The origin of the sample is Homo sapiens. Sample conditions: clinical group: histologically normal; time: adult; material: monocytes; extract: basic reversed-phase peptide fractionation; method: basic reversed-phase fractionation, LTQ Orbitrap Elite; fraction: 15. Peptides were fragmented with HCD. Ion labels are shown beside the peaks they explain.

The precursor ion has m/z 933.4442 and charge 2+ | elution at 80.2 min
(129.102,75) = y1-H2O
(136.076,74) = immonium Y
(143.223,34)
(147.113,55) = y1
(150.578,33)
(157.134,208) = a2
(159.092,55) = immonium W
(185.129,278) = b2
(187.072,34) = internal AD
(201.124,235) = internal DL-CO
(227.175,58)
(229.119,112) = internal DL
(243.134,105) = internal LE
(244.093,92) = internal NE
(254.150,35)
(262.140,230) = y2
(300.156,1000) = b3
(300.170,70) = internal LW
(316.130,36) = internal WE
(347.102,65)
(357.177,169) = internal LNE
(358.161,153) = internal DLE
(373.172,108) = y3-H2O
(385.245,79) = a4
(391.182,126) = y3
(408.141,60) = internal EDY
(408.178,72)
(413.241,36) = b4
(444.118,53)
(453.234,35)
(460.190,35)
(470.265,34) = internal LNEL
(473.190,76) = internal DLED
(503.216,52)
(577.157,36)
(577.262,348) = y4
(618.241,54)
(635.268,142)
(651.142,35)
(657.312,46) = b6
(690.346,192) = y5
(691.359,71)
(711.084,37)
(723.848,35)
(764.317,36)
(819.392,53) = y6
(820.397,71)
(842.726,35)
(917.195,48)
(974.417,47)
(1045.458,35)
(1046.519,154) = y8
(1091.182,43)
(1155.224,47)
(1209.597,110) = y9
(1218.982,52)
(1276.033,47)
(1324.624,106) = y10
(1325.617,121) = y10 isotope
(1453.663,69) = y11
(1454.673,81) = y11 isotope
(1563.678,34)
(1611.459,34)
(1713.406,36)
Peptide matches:
1) LADLEDYLNELWEDK	0.99
PTMs: none | Precursor mass error: +0.4 ppm | Intensity explained: 77% | Observed mass: 1864.874 Da | Order not fixed by the main ion series: L1-A2, L8-N9